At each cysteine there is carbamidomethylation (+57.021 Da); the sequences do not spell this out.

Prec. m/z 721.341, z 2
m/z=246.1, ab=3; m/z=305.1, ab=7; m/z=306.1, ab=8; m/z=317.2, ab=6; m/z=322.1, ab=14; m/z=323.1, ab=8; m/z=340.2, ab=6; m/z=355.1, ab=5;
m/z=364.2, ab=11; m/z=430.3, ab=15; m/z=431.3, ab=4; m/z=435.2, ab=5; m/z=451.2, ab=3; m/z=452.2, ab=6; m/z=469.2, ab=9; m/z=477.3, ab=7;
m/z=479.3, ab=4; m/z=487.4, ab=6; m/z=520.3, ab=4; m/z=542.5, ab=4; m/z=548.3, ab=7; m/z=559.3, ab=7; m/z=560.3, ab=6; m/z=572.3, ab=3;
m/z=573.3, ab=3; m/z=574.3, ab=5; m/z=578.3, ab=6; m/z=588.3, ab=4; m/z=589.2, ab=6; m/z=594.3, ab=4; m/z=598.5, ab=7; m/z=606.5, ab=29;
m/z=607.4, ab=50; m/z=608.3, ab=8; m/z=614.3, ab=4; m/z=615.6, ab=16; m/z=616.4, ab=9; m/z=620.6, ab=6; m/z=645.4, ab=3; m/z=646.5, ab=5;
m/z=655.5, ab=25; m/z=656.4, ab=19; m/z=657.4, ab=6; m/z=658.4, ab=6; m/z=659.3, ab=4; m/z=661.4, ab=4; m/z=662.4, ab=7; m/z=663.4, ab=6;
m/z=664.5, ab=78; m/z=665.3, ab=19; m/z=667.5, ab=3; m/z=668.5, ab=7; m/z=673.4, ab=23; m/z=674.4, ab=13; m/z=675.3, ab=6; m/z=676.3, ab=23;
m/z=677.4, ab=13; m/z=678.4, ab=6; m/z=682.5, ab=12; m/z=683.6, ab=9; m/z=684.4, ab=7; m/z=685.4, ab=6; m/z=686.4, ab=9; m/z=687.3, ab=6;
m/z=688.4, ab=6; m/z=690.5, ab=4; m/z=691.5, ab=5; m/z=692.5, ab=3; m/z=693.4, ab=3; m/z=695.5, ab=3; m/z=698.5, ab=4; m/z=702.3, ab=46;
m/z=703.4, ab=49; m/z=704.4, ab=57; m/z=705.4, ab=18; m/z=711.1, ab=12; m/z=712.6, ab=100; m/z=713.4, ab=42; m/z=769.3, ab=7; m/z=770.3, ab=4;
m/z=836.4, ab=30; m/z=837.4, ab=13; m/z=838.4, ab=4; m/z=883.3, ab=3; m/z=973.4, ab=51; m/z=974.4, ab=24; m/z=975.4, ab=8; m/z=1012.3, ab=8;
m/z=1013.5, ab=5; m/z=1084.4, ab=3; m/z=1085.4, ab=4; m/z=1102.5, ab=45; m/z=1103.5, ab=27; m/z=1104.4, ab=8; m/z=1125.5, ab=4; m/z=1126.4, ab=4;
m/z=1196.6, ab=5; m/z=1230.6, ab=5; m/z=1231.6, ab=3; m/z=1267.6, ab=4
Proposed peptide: NPQEHYNELAAR
Match probability: 99%
Other candidates: none found
PTMs: none
Theoretical neutral mass: 1440.6746 Da
Matched intensity: 43%
Bond coverage: 11 of 11
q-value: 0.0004
Identified fragments: y2 (246.1), y3 (317.2), y4 (430.3), y5 (559.3), y6 (673.4), y7 (836.4), y8 (973.4), y9 (1102.5), y10 (1230.6), y11++ (664.5), b3 (340.2), b4 (469.2), b6 (769.3), b7 (883.3), b8 (1012.3), b9 (1125.5), b10 (1196.6), b11 (1267.6), y9-H2O (1084.4), y9-NH3 (1085.4), b3-H2O (322.1), b4-H2O (451.2), b4-NH3 (452.2), b5-H2O (588.3), b5-NH3 (589.2), a5 (578.3), precursor-H2O++ (712.6), y4 M+1 (431.3), b6 M+1 (770.3), y7 M+1 (837.4), y8 M+1 (974.4), b8 M+1 (1013.5), y9 M+1 (1103.5), y10 M+1 (1231.6)

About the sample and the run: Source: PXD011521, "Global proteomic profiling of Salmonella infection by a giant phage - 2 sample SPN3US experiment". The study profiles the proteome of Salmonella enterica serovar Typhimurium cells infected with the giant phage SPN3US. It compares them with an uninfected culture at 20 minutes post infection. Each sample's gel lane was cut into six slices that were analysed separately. Digestion enzyme: trypsin. Acquired on LTQ Orbitrap Velos. Expect fragment mass errors of up to 0.5 m/z.